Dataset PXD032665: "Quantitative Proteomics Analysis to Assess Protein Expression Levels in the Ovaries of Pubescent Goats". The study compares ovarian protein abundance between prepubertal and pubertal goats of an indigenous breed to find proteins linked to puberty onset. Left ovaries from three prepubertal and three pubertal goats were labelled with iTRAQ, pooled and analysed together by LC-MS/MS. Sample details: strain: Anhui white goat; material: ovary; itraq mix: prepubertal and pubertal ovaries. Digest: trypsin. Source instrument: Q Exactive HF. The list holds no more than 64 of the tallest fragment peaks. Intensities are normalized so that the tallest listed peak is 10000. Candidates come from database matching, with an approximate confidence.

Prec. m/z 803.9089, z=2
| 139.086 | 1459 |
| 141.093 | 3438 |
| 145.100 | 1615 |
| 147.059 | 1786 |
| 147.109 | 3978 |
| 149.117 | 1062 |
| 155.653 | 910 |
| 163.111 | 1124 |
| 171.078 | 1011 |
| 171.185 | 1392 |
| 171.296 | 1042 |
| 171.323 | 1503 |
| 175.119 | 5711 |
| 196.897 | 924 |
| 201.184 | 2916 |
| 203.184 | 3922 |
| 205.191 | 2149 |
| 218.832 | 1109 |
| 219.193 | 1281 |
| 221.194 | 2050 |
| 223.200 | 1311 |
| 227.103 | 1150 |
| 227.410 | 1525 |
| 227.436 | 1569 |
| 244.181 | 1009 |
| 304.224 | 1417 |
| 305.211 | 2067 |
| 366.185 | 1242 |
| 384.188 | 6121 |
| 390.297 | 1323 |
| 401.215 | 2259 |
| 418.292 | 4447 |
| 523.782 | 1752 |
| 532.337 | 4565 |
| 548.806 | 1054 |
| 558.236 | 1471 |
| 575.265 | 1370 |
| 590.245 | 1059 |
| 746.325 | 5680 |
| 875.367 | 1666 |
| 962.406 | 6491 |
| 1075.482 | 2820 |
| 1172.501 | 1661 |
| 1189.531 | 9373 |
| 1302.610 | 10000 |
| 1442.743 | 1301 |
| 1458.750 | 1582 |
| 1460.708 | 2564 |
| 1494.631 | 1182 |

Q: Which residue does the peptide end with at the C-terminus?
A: R, that is, arginine.

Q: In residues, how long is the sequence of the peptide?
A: A total of 11 residues.

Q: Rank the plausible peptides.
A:
#1 [+304.2054]-INISEGNC[+71.0371]PER: high

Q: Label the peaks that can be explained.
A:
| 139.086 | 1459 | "none"
| 141.093 | 3438 | "none"
| 145.100 | 1615 | "none"
| 147.059 | 1786 | "none"
| 147.109 | 3978 | "none"
| 149.117 | 1062 | "none"
| 155.653 | 910 | "none"
| 163.111 | 1124 | "none"
| 171.078 | 1011 | "none"
| 171.185 | 1392 | "none"
| 171.296 | 1042 | "none"
| 171.323 | 1503 | "none"
| 175.119 | 5711 | "y1+"
| 196.897 | 924 | "none"
| 201.184 | 2916 | "none"
| 203.184 | 3922 | "none"
| 205.191 | 2149 | "none"
| 218.832 | 1109 | "none"
| 219.193 | 1281 | "none"
| 221.194 | 2050 | "none"
| 223.200 | 1311 | "none"
| 227.103 | 1150 | "internal-PE"
| 227.410 | 1525 | "none"
| 227.436 | 1569 | "none"
| 244.181 | 1009 | "none"
| 304.224 | 1417 | "none"
| 305.211 | 2067 | "tag ion"
| 366.185 | 1242 | "none"
| 384.188 | 6121 | "y3-NH3+"
| 390.297 | 1323 | "a1+"
| 401.215 | 2259 | "y3+"
| 418.292 | 4447 | "b1+"
| 523.782 | 1752 | "none"
| 532.337 | 4565 | "b2+"
| 548.806 | 1054 | "none"
| 558.236 | 1471 | "y4-NH3+"
| 575.265 | 1370 | "y4+"
| 590.245 | 1059 | "none"
| 746.325 | 5680 | "y6+"
| 875.367 | 1666 | "y7+"
| 962.406 | 6491 | "y8+"
| 1075.482 | 2820 | "y9+"
| 1172.501 | 1661 | "y10-NH3+"
| 1189.531 | 9373 | "y10+"
| 1302.610 | 10000 | "none"
| 1442.743 | 1301 | "none"
| 1458.750 | 1582 | "none"
| 1460.708 | 2564 | "none"
| 1494.631 | 1182 | "none"

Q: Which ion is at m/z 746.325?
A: The peak at m/z 746.325 is assigned to y6+, which represents the last 6 residues (GNCPER), charge 1+.

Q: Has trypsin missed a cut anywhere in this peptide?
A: Zero.

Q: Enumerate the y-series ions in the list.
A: y1, y3, y4, y6, y7, y8, y9 and y10.